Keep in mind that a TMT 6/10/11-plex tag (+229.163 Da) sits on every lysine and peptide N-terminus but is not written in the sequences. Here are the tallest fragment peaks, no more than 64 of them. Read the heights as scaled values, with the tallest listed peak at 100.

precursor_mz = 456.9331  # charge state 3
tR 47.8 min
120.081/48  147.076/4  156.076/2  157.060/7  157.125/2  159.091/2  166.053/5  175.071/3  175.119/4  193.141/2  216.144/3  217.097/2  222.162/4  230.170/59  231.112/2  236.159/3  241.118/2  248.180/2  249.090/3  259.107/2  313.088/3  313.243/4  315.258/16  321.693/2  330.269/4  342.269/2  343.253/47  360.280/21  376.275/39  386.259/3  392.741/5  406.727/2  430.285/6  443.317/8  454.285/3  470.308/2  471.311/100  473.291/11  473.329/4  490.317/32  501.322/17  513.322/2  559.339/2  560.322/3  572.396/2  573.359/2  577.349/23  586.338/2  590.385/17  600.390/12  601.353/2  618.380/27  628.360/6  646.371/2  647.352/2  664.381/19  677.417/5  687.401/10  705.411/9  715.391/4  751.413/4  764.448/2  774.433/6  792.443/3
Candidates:
* IQFSSSNK (confidence 99%)
Mods: only the fixed ones; Molecular formula: C55[13C]8H103N13[15N]2O18; Calculated monoisotopic mass: 1367.7815 Da; Mass error: -2.9 ppm; Explained intensity: 78%; Bond coverage: 7 of 7; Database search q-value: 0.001; Measured neutral mass: 1367.777 Da
Fragment matches: 120.081 = imm F, 147.076 = int(SS-CO), 157.060 = int(SS-H2O), 175.071 = int(SS), 230.170 = tag ion, 315.258 = a1, 343.253 = b1, 376.275 = y1, 443.317 = a2, 454.285 = b2-NH3, 471.311 = b2, 473.291 = y2-NH3, 490.317 = y2, 559.339 = y3-H2O, 560.322 = y3-NH3, 577.349 = y3, 590.385 = a3, 601.353 = b3-NH3, 618.380 = b3, 646.371 = y4-H2O, 647.352 = y4-NH3, 664.381 = y4, 677.417 = a4, 687.401 = b4-H2O, 705.411 = b4, 751.413 = y5, 764.448 = a5, 774.433 = b5-H2O, 792.443 = b5

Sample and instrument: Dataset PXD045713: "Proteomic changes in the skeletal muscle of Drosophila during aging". The origin of the sample is Drosophila melanogaster. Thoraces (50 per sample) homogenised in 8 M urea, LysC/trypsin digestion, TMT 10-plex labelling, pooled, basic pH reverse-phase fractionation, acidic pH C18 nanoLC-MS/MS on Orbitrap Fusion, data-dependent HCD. Recorded for this sample: run type: fraction series; strain: w1118; material: thorax (skeletal muscle), male; mixed conditions: age 1 week and 8 weeks; fraction: 5. Enzyme used for proteolysis: trypsin. Instrument: Orbitrap Fusion; fragmentation: HCD.